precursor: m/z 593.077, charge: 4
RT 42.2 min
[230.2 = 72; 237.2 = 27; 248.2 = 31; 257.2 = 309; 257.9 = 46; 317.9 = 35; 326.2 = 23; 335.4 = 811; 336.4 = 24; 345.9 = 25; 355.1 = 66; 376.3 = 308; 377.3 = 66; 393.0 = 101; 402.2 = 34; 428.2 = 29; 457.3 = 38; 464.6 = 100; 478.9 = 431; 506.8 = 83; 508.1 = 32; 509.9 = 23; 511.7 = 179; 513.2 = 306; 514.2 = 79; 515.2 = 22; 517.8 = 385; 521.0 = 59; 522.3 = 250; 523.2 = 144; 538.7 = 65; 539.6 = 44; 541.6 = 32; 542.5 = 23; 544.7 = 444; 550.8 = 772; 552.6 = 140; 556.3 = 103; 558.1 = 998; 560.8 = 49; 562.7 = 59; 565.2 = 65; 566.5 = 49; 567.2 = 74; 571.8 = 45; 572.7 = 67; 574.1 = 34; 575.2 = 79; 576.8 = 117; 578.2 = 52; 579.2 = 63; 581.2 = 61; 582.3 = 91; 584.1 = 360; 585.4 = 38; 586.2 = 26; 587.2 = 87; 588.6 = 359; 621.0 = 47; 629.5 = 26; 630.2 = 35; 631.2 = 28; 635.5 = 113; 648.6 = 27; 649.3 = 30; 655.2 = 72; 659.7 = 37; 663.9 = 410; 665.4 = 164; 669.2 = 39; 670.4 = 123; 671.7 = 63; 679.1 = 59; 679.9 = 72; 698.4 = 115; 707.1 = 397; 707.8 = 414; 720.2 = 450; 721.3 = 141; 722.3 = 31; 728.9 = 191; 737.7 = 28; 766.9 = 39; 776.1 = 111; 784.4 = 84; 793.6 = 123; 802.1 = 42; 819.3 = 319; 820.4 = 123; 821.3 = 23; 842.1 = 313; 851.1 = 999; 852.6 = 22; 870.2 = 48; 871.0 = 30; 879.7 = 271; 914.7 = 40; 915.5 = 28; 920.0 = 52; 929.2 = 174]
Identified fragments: 376.3 y1 +K[+229.1629], 513.2 y2 +H, 257.2 y2^2, 335.4 y4^2 +GV, 784.4 y5 +N[+0.9840], 393.0 y5^2, 506.8 y7^2 +VE, 556.3 y8^2 +V, 635.5 y10^2 +GT, 663.9 y11^2 +G, 707.8 y12^2 +S, 776.1 y13^2 +H, 517.8 y13^3, 428.2 b2 +[+229.1629]-VV, 720.2 b4 +YE, 819.3 b5 +V, 478.9 b6^2 +H, 522.3 b7^2 +S, 728.9 b12^2, 793.6 b13^2 +E, 851.1 b14^2 +N[+0.9840], 879.7 b15^2 +G, 929.2 b16^2 +V, 665.4 b17^3 +H, 698.4 y12-H2O^2, 670.4 b11-H2O^2, 550.8 b8^2 or y14^3, 588.6 precursor-H2O^4, 377.3 y1 iso1, 514.2 y2 iso1, 721.3 b4 iso1, 820.4 b5 iso1
Leading candidate: [+229.1629]-VVYEVHSGGTVVEN[+0.9840]GVHK[+229.1629] (prob. 98%)
Mods: a TMT 6/10/11-plex tag on the N-terminus, deamidation on N14 and a TMT 6/10/11-plex tag on K18
Bonds covered: 14 of 17
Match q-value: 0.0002
Protein: Isoform 7 of PALM2-AKAP2 fusion protein (Pakap, O54931-7)
Location: 176-193

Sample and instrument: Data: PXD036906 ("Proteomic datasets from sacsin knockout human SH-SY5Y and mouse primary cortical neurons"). The sample was taken from Mus musculus. Peptides were generated by digestion with trypsin. Spectra were acquired by CID fragmentation. Expect fragment mass errors of up to 0.5 m/z.